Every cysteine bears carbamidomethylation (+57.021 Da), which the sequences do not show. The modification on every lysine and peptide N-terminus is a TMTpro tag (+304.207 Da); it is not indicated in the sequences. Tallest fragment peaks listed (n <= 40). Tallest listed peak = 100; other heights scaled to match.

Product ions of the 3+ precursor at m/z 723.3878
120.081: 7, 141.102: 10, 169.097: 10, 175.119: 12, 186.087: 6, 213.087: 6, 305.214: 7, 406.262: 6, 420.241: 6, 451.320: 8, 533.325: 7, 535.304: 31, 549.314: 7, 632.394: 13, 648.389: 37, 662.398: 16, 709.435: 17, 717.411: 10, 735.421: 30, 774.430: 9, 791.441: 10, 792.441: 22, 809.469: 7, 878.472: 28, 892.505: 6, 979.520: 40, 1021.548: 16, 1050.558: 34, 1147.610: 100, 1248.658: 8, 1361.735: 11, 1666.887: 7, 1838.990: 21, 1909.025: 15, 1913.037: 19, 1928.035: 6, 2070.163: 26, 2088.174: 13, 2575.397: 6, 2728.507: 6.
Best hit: TELSGQTPATSELNFLR
ID confidence: very high
PTMs: only the fixed ones; Calculated monoisotopic mass: 2167.1446 Da; Precursor error: -1.4 ppm; Explained intensity: 69%; From protein: FERM domain containing 5 (Frmd5, A0ABK0LPZ1); Location: 181-197; Protein's organism: Rattus norvegicus; Measured neutral mass: 2167.142 Da; Order taken from the database: N14-L16
Fragment annotation:
120.081  imm(F)
141.102  PA-CO internal
169.097  PA internal
175.119  y1
186.087  GQ internal
305.214  whole tag
406.262  b1
535.304  b2
549.314  y4
648.389  b3
662.398  y5
717.411  b4-H2O
735.421  b4
774.430  b5-H2O
791.441  y6
792.441  b5
878.472  y7
979.520  y8
1021.548  b7
1050.558  y9
1147.610  y10
1248.658  y11

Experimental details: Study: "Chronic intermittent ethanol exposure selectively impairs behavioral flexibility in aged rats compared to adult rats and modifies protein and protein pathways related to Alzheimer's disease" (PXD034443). The sample is from Rattus norvegicus. Conditions of this sample: material: hippocampus; time: aged (70 weeks old at start); tmt mix: ethanol gavage and water gavage rats; fraction: 23. Protein digestion was performed with trypsin. MS instrument: Q Exactive HF.